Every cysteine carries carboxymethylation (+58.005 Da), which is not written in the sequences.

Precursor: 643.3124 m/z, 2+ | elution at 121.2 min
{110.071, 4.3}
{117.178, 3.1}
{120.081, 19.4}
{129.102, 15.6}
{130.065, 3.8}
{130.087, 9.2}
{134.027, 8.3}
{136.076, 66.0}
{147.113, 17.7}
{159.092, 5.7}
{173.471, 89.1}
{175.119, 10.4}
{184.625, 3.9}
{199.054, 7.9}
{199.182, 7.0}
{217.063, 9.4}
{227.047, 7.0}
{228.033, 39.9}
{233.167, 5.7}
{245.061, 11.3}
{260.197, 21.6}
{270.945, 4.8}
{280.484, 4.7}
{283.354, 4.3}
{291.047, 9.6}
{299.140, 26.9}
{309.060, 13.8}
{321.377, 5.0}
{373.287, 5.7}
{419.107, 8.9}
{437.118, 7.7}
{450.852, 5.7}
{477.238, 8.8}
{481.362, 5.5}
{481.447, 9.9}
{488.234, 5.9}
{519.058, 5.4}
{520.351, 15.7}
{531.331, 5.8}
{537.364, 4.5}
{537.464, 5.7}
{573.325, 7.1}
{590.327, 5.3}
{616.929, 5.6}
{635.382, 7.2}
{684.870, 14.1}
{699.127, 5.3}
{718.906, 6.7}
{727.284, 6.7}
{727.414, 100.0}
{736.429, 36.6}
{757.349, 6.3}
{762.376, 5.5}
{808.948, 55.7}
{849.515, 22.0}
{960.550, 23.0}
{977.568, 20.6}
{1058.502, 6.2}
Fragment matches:
147.11	y1
260.20	y2
373.29	y3
520.35	y4
635.38	y5
736.43	y6
849.52	y7
977.57	y8
309.06	b2
437.12	b3
129.10	y1-H2O
130.09	y1-NH3
960.55	y8-NH3
245.06	b2-CH4SO
291.05	b2-H2O
419.11	b3-H2O
134.03	a1
477.24	int LTDF
120.08	immonium F
Call: CM(ox)QLTDFILK
Est. probability: 99%
Backbone bonds with an ion: 8 of 9
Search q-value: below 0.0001
Protein: Large ribosomal subunit protein eL14 (RPL14, P50914)
Protein positions: 54-63
Taxon: Homo sapiens
Order taken from the database: C1-M2

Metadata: Species: Homo sapiens. Recorded for this sample: material: immortalized podocytes, streptavidin pulldown; treatment: BioID bait Cdc42; genotype: wild type. Digest: trypsin. Source instrument: Orbitrap Fusion.